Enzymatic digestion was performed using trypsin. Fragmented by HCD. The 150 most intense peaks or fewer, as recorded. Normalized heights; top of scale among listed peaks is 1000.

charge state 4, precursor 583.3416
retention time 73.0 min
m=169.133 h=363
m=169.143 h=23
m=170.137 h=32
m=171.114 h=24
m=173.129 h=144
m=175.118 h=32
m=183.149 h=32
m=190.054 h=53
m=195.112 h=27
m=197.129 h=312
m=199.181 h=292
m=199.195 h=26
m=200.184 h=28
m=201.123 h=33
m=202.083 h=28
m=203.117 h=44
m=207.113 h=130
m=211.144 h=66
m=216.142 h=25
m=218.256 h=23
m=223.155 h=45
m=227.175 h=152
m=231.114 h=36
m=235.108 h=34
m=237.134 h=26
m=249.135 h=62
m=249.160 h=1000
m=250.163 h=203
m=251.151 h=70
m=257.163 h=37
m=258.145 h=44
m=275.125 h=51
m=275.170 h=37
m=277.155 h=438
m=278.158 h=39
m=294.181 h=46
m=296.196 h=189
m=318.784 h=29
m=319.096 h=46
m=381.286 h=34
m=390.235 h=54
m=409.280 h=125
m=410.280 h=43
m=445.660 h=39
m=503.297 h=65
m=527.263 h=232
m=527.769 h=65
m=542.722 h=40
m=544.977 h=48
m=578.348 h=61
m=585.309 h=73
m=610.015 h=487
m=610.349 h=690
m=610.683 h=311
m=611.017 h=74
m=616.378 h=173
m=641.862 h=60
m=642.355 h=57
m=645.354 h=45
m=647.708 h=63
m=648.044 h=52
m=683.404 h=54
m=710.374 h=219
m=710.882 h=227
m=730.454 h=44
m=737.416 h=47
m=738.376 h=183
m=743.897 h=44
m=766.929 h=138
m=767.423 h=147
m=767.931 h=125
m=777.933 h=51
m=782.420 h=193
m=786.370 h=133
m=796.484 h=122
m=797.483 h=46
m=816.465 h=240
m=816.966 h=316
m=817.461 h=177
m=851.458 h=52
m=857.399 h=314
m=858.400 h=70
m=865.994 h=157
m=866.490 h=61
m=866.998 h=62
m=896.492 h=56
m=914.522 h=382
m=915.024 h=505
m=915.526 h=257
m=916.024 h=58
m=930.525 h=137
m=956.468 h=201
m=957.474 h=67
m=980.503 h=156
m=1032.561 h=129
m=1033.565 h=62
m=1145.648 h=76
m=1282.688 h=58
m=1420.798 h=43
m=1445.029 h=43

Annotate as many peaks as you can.
y2+ +QK = 275.170 | y5+ +LQE = 645.354 | y6+ +H = 782.420 | y8+ +HI = 1032.561 | y9+ +L = 1145.648 | y10+ +H = 1282.688 | y10++ = 641.862 | y11++ +H = 710.374 | y12++ +L = 766.929 | y13++ +V = 816.465 | y14++ +V = 865.994 | y15++ +P = 914.522 | y15+++ = 610.015 | y16+++ +L = 647.708 | b2+ +YI = 277.155 | b3+ +L = 390.235 | y2-H2O+ = 257.163 | y2-NH3+ = 258.145 | a2+ = 249.160 | internal PVV = 296.196 | internal LPVV = 409.280 | internal PVVLHH = 683.404 | a2+ M+1 = 250.163 | b2+ M+1 = 278.158 | internal LPVV M+1 = 410.280 | y15+++ M+1 = 610.349 | y15+++ M+2 = 610.683 | y15+++ M+3 = 611.017 | y16+++ M+1 = 648.044 | y11++ M+1 = 710.882 | y12++ M+1 = 767.423 | y12++ M+2 = 767.931 | y13++ M+1 = 816.966 | y13++ M+2 = 817.461 | y14++ M+1 = 866.490 | y14++ M+2 = 866.998 | y15++ M+1 = 915.024 | y15++ M+2 = 915.526 | y15++ M+3 = 916.024 | y8+ M+1 = 1033.565

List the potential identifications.
YILLPVVLHHLHIHLQEQK
Confidence: almost certain, 99%

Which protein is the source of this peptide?
Dedicator of cytokinesis protein 4 (DOCK4, Q8N1I0), residues 828 to 846.

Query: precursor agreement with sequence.
m/z calculated: 583.3428. Resulting error: -2.1 ppm.

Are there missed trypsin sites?
The peptide contains none.

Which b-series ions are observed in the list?
b2 and b3.